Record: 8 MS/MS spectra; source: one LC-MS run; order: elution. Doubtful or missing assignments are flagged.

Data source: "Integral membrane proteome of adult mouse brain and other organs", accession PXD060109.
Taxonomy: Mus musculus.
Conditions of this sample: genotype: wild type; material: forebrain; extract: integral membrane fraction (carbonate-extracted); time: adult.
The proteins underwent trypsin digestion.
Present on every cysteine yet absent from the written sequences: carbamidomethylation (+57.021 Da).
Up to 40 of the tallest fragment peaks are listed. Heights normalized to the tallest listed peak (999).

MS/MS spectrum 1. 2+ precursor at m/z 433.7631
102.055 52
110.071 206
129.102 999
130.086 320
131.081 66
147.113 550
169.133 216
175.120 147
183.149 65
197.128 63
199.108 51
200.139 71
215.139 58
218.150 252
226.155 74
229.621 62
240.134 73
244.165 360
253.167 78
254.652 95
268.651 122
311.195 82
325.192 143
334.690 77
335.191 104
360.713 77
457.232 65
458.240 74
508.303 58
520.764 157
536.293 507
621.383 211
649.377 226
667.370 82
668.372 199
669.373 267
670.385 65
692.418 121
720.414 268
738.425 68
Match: LREHLAK
Confidence: low
Alternative assignments: none
Fragment annotation:
147.11	y1 +K
218.15	y2 +A
536.29	b4
268.65	b4(2+)
649.38	b5 +L
325.19	b5(2+)
720.41	b6 +A
360.71	b6(2+)
129.10	y1-H2O
130.09	y1-NH3
200.14	y2-H2O
253.17	b2-NH3
621.38	a5
692.42	a6
102.06	immonium E
110.07	immonium H

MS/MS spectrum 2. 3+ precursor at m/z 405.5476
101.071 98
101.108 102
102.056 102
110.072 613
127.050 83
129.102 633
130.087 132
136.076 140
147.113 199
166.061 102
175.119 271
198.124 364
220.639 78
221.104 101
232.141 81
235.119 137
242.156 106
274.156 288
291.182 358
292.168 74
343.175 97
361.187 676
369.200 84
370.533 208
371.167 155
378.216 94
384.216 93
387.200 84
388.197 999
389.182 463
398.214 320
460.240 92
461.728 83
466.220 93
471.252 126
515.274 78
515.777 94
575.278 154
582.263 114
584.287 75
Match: unidentified

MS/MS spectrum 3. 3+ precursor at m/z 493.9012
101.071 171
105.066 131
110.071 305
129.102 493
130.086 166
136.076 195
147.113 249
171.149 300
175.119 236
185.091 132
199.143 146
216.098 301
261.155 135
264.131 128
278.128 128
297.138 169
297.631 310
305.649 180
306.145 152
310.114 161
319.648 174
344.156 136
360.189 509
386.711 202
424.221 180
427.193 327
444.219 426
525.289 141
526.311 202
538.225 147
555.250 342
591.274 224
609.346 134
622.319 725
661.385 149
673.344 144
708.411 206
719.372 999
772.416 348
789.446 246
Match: no peptide assigned

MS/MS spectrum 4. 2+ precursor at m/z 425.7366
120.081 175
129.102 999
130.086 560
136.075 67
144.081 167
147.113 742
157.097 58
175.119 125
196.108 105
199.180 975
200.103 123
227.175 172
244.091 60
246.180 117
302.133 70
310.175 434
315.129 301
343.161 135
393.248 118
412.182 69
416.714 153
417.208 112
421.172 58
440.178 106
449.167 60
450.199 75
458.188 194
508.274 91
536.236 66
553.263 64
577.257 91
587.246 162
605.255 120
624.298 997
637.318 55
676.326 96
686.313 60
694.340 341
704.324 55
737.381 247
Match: LIAQDYK
Confidence: low
Alternative assignments: LLAQDYK (low)
Fragment annotation (best match):
147.11	y1 +K
310.18	y2 +Y
553.26	y4 +QD
624.30	y5 +A
737.38	y6 +I
227.18	b2 +LI
129.10	y1-H2O
130.09	y1-NH3
536.24	y4-NH3
199.18	a2
200.10	int. AQ
244.09	int. QD
315.13	int. AQD
136.08	immonium Y

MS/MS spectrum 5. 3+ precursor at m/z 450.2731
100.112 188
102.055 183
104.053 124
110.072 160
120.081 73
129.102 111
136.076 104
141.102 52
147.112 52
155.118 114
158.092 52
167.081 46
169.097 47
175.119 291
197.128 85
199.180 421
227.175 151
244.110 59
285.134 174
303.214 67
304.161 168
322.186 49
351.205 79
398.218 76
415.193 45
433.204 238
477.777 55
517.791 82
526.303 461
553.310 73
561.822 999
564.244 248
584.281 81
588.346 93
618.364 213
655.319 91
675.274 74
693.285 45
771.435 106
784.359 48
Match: IIAPANLERPVR
Confidence: fairly high
Alternative assignments: none
Monoisotopic mass: 1347.7987 Da | Bonds covered: 5 of 11 | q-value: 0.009 | Source protein: Abl interactor 2 (Abi2, P62484)
Fragment annotation:
175.12	y1 +R
477.78	y8(2+)
526.30	y9(2+) +P
351.21	y9(3+)
561.82	y10(2+) +A
618.36	y11(2+) +I
227.18	b2 +II
158.09	y1-NH3
517.79	y9-NH3(2+)
553.31	y10-NH3(2+)
199.18	a2
141.10	int. AP-CO
169.10	int. AP
197.13	int. PV
102.06	immonium E
Further peaks fit a co-eluting peptide: FHLGEAEMEER, charge 3, m/z 449.87; its peaks: b2 285.13, y2 304.16, b3 398.22, y3 433.20, y4 564.24, b5 584.28, b6 655.32, y5 693.29, b7 784.36

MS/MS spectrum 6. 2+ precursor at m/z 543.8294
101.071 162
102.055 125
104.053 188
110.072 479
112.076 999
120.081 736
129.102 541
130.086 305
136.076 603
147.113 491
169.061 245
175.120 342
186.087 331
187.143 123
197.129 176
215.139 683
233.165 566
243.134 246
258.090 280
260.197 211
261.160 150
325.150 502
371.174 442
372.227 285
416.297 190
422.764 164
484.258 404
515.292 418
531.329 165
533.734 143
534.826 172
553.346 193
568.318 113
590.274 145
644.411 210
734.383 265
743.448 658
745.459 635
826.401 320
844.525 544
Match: EIVTLDKLR
Confidence: fairly high
Alternative assignments: none
Monoisotopic mass: 1085.6445 Da | Bonds covered: 6 of 8 | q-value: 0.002 | Source protein: Protein phosphatase 1 regulatory subunit 29 (Elfn2, Q68FM6)
Fragment annotation:
175.12	y1 +R
416.30	y3 +KL
531.33	y4 +D
644.41	y5 +L
745.46	y6 +T
844.53	y7 +V
422.76	y7(2+)
243.13	b2 +EI
102.06	a1
215.14	a2
534.83	prec-H2O(2+)

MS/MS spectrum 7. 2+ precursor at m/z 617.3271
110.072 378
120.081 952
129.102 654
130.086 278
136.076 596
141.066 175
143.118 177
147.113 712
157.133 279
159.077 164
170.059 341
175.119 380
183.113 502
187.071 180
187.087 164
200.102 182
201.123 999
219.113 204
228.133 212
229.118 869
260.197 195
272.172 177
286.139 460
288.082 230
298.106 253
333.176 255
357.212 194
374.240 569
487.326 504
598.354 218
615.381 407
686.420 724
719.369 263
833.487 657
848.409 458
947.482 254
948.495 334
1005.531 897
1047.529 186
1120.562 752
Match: unknown
Some peaks fit a peptide that may have been co-isolated: ADVVESWIGEK, charge 2, m/z 616.81; its peaks: y1 147.11, b2 187.07, b3 286.14, y3 333.18, y6 719.37, y7 848.41, y8 947.48

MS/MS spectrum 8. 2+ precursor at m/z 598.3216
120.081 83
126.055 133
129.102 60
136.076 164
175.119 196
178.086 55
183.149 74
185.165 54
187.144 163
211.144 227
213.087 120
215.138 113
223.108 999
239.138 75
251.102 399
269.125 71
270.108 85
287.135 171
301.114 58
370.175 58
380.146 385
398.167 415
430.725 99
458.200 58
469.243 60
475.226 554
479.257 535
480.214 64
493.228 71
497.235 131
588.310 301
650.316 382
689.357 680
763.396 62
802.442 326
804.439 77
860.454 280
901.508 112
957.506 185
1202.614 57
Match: unassigned